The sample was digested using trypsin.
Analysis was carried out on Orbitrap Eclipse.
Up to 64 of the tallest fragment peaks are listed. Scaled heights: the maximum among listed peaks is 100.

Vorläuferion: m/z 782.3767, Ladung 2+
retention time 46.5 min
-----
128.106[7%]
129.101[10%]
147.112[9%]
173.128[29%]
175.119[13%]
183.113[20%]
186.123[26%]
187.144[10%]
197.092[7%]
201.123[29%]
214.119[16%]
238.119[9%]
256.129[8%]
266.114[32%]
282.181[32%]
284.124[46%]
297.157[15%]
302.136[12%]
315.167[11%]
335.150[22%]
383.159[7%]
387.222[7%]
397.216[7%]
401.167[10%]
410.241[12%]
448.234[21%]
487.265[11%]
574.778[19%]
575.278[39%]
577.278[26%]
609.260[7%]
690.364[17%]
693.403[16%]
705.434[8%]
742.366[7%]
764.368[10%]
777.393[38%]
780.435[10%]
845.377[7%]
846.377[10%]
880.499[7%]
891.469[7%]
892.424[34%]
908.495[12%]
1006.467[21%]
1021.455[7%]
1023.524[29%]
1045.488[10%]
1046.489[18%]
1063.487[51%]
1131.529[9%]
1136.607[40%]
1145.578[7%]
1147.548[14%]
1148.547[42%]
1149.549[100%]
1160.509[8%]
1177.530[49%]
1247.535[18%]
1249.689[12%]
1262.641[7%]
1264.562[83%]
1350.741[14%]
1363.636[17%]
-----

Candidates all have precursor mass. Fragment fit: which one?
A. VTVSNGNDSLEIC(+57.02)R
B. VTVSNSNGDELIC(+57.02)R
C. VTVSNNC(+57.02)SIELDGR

The answer is VTVSNGNDSLEIC(+57.02)R, option A. Matches among the b and y ions: 14 for A, 10 for B and 7 for C.

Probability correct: 99%
Labelled peaks:
mz,ion
1264.56,y11
1063.49,y9
1177.53,y10
777.39,y6
892.42,y7
282.18,b3-H2O
201.12,b2
173.13,a2
577.28,y4
335.15,y2
1006.47,y8
448.23,y3
183.11,b2-H2O
1247.54,y11-NH3
1363.64,y12
690.36,y5
175.12,y1
1045.49,y9-H2O
1160.51,y10-NH3
387.22,b4
Further peaks fit a co-eluting peptide: NVTILDQSPHQLAK, 2+, precursor 782.43. Ions: y1 147.11, b2 214.12, b3 315.17, y6 693.40, y7 780.44, y8 908.50, y9 1023.52, y10 1136.61, y11 1249.69, y12 1350.74